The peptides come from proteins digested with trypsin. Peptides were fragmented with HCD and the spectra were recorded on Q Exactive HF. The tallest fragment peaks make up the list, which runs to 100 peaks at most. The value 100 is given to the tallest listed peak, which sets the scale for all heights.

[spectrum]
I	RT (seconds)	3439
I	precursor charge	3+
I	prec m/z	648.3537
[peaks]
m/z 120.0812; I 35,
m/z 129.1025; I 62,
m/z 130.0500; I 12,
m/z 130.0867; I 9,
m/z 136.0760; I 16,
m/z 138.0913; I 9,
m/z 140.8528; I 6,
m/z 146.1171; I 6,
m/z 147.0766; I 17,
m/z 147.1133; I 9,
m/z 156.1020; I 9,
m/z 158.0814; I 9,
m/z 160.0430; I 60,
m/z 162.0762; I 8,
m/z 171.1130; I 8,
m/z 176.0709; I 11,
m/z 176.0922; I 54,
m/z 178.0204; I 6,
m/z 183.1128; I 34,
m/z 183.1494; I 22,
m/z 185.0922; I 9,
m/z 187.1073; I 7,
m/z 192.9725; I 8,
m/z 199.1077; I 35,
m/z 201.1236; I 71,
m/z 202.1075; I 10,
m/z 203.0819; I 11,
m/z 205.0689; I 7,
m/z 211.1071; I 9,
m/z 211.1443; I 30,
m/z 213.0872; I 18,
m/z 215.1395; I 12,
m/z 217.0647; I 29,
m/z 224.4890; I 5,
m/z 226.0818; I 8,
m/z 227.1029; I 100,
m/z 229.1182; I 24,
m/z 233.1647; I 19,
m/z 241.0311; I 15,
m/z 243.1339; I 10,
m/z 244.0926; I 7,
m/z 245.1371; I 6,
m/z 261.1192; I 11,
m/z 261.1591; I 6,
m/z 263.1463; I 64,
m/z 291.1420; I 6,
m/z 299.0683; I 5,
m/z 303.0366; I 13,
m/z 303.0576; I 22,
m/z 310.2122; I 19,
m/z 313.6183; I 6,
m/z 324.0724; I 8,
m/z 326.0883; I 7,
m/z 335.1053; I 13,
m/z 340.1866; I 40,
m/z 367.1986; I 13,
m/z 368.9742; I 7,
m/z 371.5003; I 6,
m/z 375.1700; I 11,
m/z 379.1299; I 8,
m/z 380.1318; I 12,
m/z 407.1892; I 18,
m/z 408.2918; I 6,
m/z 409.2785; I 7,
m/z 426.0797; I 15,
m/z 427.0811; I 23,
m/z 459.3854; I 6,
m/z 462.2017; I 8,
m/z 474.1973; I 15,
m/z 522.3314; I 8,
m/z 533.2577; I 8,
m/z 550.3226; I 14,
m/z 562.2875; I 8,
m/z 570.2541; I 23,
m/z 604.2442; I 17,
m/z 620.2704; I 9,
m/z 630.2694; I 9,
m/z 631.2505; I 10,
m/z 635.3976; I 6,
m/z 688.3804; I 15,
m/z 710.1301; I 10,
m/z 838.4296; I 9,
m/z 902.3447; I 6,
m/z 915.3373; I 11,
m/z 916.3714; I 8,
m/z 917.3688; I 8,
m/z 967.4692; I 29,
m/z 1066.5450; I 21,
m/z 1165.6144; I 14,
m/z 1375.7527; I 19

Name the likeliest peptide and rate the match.
EVPELPLVVEDKVEGYK (almost certain, 99%)

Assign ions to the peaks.
129.10 = y1-H2O | 130.09 = y1-NH3 | 136.08 = Y immonium | 147.08 = y2-NH3++ | 147.11 = y1 | 201.12 = a2 | 211.11 = b2-H2O | 229.12 = b2 | 367.20 = y3 | 688.38 = y12++ | 838.43 = y7 | 967.47 = y8 | 1066.55 = y9 | 1165.61 = y10 | 1375.75 = y12

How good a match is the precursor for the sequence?
The error is +4.8 ppm relative to the theoretical m/z of 648.3506.

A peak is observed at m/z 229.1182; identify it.
That's b2 at m/z 229.1182, in other words the first 2 residues (EV), charge 1+.

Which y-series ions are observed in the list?
y1, y3, y7, y8, y9, y10 and y12.